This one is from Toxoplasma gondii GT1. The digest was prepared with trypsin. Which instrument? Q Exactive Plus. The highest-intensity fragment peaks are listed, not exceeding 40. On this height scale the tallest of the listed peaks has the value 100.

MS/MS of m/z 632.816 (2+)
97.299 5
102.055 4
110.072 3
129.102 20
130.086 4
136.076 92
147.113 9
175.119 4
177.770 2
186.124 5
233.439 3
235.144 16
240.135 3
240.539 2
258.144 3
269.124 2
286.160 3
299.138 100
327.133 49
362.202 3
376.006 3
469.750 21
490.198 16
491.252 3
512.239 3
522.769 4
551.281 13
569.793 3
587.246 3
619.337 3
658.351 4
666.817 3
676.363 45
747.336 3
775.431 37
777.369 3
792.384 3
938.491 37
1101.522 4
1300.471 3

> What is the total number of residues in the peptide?
Residue count: 10.

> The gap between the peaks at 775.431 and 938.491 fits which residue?
The peaks are 163.060 apart, matching tyrosine (Y) with residue mass 163.063.

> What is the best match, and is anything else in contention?
YYYVGKENTK
Reliability: 99%
Not ruled out: nothing close

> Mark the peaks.
y1 at 147.113 | y3 at 362.202 | y4 at 491.252 | y5 at 619.337 | y6 at 676.363 | y7 at 775.431 | y8 at 938.491 | y8++ at 469.750 | y9++ at 551.281 | b2 at 327.133 | b3 at 490.198 | y1-H2O at 129.102 | y1-NH3 at 130.086 | y6-H2O at 658.351 | a2 at 299.138 | int. GK at 186.124 | int. KE-H2O at 240.135 | int. KE at 258.144 | immonium E at 102.055 | immonium Y at 136.076